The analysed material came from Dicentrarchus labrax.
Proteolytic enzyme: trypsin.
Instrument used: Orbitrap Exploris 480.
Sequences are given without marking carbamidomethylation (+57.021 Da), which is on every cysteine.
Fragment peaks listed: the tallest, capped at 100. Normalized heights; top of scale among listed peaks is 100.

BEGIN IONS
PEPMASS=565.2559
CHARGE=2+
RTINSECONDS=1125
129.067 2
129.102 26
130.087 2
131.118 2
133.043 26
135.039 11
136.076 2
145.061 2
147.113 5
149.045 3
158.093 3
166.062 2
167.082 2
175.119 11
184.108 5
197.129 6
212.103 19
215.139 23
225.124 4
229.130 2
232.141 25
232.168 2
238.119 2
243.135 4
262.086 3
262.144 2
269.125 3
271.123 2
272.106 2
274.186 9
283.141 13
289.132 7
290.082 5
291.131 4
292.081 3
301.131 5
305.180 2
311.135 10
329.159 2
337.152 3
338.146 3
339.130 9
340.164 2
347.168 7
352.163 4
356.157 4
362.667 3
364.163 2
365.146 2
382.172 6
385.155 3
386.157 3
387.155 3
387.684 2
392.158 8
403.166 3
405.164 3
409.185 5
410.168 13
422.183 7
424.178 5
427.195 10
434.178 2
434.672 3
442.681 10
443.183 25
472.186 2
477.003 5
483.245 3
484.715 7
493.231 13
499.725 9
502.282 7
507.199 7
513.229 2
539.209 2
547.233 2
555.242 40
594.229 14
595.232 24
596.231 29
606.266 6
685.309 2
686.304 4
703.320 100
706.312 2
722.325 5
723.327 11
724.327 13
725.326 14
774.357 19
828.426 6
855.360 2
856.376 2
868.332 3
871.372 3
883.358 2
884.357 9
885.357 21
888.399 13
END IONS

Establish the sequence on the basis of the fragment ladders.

The precursor has m/z 565.2559 and charge 2+, which gives a neutral mass of 1128.497 Da.

Series: y; read from: C-terminus; start: water plus a proton (19.018):
y1 175.119: +156.101 = R
y2 232.141: +57.022 = G
y3 347.168: +115.027 = tentatively D
y4 507.199: +160.031 = C(+57.02)
y5 606.266: +99.067 = V
y6 703.320: +97.054 = P
y7 774.357: +71.037 = A
y8 888.399: +114.042 = N
The gap from the last y ion to the whole peptide (MH+) is 241.11, which corresponds to residues left unassigned

b ladder, read from the N-terminal end, beginning with a proton (1.007):
b2 145.061: +144.054 = a gap (could be G + S, in either order)
b4 356.157: +211.096 = a gap (could be N + P, in either order)
b5 427.195: +71.038 = A

Across the two ladders, b 145.061 to the complement of y 888.399: 97.05 = P

Reading, N- to C-terminus: <144.054>PNAPVC<115.027>GR (unresolved stretches are given as masses).

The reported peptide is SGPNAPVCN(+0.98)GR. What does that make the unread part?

Gap 144.054 -> SG (144.053)
Gap 115.027 -> N(+0.98) (115.027)
Its calculated mass is 1128.498 Da, and the precursor gives 1128.497.

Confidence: 99%
Fragment ions: 133.043 is imm C(cam), 145.061 is b2, 158.093 is y1-NH3, 175.119 is y1, 232.141 is y2, 269.125 is int(GPN), 283.141 is int(PNA), 329.159 is y3-H2O, 338.146 is b4-H2O, 339.130 is b4-NH3, 340.164 is int(GPNA), 347.168 is y3, 352.163 is y6(2+), 356.157 is b4, 387.684 is y7(2+), 409.185 is b5-H2O, 410.168 is b5-NH3, 427.195 is b5, 472.186 is int(PVCN(+0.98)), 484.715 is y9-NH3(2+), 493.231 is y9(2+), 507.199 is y4, 513.229 is y10-NH3(2+), 606.266 is y5, 703.320 is y6, 774.357 is y7, 871.372 is y8-NH3, 888.399 is y8